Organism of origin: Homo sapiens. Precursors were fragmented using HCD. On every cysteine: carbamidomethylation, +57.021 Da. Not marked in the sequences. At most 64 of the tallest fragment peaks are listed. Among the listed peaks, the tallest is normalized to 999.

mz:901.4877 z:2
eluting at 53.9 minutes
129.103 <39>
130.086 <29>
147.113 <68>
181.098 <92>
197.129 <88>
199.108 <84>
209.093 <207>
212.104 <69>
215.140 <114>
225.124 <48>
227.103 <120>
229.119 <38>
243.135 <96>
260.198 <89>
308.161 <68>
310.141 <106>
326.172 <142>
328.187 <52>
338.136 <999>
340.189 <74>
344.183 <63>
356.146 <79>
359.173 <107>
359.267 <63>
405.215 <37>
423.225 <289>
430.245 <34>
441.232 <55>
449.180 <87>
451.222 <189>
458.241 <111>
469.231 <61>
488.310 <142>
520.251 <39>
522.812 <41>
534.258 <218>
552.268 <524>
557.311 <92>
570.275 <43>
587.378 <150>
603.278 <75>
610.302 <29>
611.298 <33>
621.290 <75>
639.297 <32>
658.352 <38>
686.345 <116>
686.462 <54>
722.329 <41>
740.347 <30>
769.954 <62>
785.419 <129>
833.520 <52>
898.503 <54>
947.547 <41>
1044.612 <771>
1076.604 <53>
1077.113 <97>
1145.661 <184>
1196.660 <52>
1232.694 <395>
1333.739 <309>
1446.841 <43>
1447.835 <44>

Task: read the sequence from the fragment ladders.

The 2+ precursor at m/z 901.4877 corresponds to a neutral mass of 1800.961 Da.

y fragments, read from the C-terminus, starting with one water and one proton (19.018):
y1 147.113: +128.095 = K
y2 260.198: +113.085 = L/I
y3 359.267: +99.069 = V
y4 488.310: +129.043 = E
y5 587.378: +99.068 = V
y7 833.520: +246.142 = a gap that may be F + V (this step gives no order)
y9 1044.612: +211.092 = a gap that may be N + P (this step gives no order)
y10 1145.661: +101.049 = T
y11 1232.694: +87.033 = S
y12 1333.739: +101.045 = T
Subtracting the last y ion from MH+: 468.23 = an unread stretch

b ladder from the N-terminus, baseline proton = 1.007:
b2 227.103: +226.096 = a gap that may be E + P (this step gives no order)
b3 356.146: +129.043 = E
b4 469.231: +113.085 = L/I
b5 570.275: +101.044 = T

Partial sequence: {226.096}ELTST{211.092}{246.142}VEVLK. L stands for leucine or isoleucine, which have the same mass.

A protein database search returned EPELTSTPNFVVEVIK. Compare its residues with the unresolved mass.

226.096: EP, 226.095 by calculation
211.092: PN, 211.096 by calculation
246.142: FV, 246.137 by calculation
Calculated mass 1800.951 Da; observed 1800.961 Da.

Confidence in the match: 99%
Peaks accounted for: 147.113 y1, 260.198 y2, 359.267 y3, 488.310 y4, 587.378 y5, 833.520 y7, 1044.612 y9, 522.812 y9²⁺, 1145.661 y10, 1232.694 y11, 1333.739 y12, 227.103 b2, 356.146 b3, 469.231 b4, 570.275 b5, 129.103 y1-H2O, 130.086 y1-NH3, 209.093 b2-H2O, 338.136 b3-H2O, 451.222 b4-H2O, 552.268 b5-H2O, 639.297 b6-H2O, 740.347 b7-H2O, 199.108 a2, 197.129 int(LT-H2O), 212.104 int(PN), 215.140 int(LT), 225.124 int(EL-H2O), 229.119 int(VE), 243.135 int(EL), 326.172 int(ELT-H2O), 328.187 int(VVE), 340.189 int(PEL), 344.183 int(ELT), 359.173 int(PNF), 458.241 int(PNFV), 557.311 int(PNFVV)